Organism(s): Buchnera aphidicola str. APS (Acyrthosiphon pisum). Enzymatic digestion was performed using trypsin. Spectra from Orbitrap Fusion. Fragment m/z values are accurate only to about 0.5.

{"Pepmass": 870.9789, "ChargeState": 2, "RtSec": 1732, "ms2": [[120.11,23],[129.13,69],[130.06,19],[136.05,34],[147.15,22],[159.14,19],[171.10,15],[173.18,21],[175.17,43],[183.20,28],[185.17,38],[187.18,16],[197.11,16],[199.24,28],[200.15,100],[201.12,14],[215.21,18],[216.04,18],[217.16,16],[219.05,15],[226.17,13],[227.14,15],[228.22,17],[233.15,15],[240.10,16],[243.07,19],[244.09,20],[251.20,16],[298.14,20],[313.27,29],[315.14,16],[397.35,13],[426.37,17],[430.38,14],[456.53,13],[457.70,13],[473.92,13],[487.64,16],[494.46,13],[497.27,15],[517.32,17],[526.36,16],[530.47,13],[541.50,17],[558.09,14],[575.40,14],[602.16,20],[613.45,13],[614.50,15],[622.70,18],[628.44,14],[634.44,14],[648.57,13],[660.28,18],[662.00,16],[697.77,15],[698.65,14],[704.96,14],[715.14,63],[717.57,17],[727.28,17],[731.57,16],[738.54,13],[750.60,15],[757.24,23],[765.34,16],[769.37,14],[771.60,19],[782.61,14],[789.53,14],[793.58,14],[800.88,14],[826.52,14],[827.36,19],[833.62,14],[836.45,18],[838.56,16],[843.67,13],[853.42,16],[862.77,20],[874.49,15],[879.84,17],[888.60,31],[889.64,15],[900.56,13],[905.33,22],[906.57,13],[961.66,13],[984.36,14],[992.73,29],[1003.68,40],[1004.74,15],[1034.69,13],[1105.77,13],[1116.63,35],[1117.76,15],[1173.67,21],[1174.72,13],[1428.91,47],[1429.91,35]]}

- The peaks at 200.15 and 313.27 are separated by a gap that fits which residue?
  A residue mass of 113.08, that of leucine or isoleucine (L/I), matches the observed gap of 113.12.

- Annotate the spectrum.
  175.17 y1, 430.38 y4, 789.53 y7, 888.60 y8, 1003.68 y9, 1116.63 y10, 1428.91 y13, 715.14 y13++, 200.15 b2, 313.27 b3, 497.27 b5, 738.54 b7, 183.20 b2-NH3, 889.64 y8 isotope, 1004.74 y9 isotope, 1117.76 y10 isotope, 1429.91 y13 isotope

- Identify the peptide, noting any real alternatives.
  AQIPSKIDVETEVGVR
Match confidence: very strong, 99%
Not ruled out: none

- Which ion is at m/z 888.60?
  m/z 888.60 is labelled y8, which refers to the last 8 residues (VETEVGVR), charge 1+.

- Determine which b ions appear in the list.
  b2, b3, b5 and b7.

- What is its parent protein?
  Histidinol dehydrogenase (hisD, P57201), residues 102 to 117.

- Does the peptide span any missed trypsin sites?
  Count: 1. Location: after K6.